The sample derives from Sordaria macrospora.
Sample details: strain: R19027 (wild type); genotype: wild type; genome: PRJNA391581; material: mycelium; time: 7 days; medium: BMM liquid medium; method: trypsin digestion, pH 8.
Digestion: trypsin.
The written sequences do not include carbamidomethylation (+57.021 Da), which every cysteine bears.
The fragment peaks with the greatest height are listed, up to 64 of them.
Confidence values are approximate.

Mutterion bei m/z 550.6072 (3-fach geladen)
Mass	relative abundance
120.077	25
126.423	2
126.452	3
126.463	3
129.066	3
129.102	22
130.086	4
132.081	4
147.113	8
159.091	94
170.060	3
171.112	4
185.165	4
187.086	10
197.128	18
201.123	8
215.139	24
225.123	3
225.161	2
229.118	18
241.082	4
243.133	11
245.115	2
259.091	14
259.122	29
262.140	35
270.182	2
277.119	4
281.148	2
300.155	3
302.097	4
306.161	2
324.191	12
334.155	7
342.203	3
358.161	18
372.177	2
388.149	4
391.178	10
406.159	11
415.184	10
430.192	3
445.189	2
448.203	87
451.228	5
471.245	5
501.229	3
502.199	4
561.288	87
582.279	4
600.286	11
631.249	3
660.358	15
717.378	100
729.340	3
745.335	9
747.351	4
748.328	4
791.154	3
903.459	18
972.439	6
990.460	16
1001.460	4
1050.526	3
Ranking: {"EIVEEFWGVIGEDK": "secure, 99%"}
Calculated mass: 1648.7985 Da
Error: +0.8 ppm
Matched intensity: 83%
Backbone bonds with an ion: 12 of 13
From protein: Inositol-1-monophosphatase (SMACR_00999, A0A8S8ZN28)
Position in protein: 287-300
Protein's organism: Sordaria macrospora
Observed mass: 1648.800 Da
Assignments:
* 717.378 = y_7
* 159.091 = imm. W
* 561.288 = y_5
* 448.203 = y_4
* 262.140 = y_2
* 215.139 = a_2
* 129.102 = y_1-H2O
* 358.161 = int(VEE)
* 903.459 = y_8
* 229.118 = int(VE)
* 990.460 = b_8
* 660.358 = y_6
* 259.091 = int(EE)
* 324.191 = b_3-H2O
* 600.286 = b_5
* 406.159 = int(EEF)
* 243.133 = b_2
* 391.178 = y_3
* 415.184 = int(IGED)
* 147.113 = y_1
* 201.123 = int(VE-CO)
* 334.155 = int(FW)
* 972.439 = b_8-H2O
* 471.245 = b_4
* 277.119 = int(EF)
* 241.082 = int(EE-H2O)
* 171.112 = int(IG)
* 130.086 = y_1-NH3
* 582.279 = b_5-H2O
* 747.351 = b_6
* 302.097 = int(GED)
* 388.149 = int(EEF-H2O)
* 430.192 = y_4-H2O
* 225.123 = b_2-H2O
* 1050.526 = y_9
* 729.340 = b_6-H2O
* 300.155 = int(IGE)
* 342.203 = b_3
* 245.115 = y_2-NH3
* 281.148 = y_5^2
* 270.182 = int(GVI)
* 306.161 = int(FW-CO)